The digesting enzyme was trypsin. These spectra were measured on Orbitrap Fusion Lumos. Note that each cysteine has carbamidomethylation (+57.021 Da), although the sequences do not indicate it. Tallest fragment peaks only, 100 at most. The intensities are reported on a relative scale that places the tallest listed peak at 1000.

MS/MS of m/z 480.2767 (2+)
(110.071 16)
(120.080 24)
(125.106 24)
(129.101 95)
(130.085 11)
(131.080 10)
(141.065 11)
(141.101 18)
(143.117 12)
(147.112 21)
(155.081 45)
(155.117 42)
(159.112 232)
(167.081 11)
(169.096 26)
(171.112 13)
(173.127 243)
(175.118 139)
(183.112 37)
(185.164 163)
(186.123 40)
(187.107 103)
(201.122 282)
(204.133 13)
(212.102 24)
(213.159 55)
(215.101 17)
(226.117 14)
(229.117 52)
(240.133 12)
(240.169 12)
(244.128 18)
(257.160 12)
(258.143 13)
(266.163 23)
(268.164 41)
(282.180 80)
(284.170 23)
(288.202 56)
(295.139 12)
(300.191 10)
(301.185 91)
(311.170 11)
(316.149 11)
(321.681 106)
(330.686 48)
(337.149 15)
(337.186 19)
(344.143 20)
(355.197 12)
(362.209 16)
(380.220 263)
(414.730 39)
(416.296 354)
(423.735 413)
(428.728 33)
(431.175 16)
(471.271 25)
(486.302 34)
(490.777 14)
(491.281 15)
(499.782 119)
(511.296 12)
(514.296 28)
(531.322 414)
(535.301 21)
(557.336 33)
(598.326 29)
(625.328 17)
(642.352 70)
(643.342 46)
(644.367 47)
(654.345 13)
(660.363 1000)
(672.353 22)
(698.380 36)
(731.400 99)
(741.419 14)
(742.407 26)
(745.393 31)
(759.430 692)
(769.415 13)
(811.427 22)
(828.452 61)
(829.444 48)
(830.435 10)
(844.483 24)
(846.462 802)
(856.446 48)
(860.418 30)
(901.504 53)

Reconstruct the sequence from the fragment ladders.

The neutral mass is 958.539 Da for the 2+ precursor at m/z 480.2767.

Starting from water plus a proton (19.018), the y series reads from the C-terminus:
y1 175.118: +156.100 = R
y2 288.202: +113.084 = L/I
y3 416.296: +128.094 = K
y4 531.322: +115.026 = D
y5 660.363: +129.041 = E
y6 759.430: +99.067 = V
y7 846.462: +87.032 = S
From: last y ion; to: whole peptide (MH+); difference: 113.08 = L/I

In the b series, reading runs from the N-terminus and begins at a proton (1.007):
b2 201.122: +200.115 = perhaps L/I + S, or T + V (order unknown)
b3 300.191: +99.069 = V
b 672.353: +372.162 = a gap consistent with W + W
Spacing between the final b ion and MH+ minus water: 269.18 = perhaps L/I + R (order unknown)

The peptide assignment is LSVEDKLR, for which the calculated mass is 958.545 Da. Caveat: nothing in these steps tells L from I.

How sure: confident
Fragment ions: y1+ = 175.118 | y2+ = 288.202 | y3+ = 416.296 | y4+ = 531.322 | y4++ = 266.163 | y5+ = 660.363 | y5++ = 330.686 | y6+ = 759.430 | y6++ = 380.220 | y7+ = 846.462 | y7++ = 423.735 | b2+ = 201.122 | b3+ = 300.191 | b6+ = 672.353 | y4-NH3+ = 514.296 | y4-H2O++ = 257.160 | y5-H2O+ = 642.352 | y5-NH3+ = 643.342 | y5-H2O++ = 321.681 | y6-H2O+ = 741.419 | y6-NH3+ = 742.407 | y7-H2O+ = 828.452 | y7-NH3+ = 829.444 | y7-H2O++ = 414.730 | b2-H2O+ = 183.112 | b3-H2O+ = 282.180 | b6-H2O+ = 654.345 | a2+ = 173.127 | prec-H2O++ = 471.271 | internal SV-CO = 159.112 | internal SV-H2O = 169.096 | internal SV = 187.107 | internal VE = 229.117 | internal DK = 244.128 | internal SVE = 316.149 | internal VED = 344.143 | internal SVED = 431.175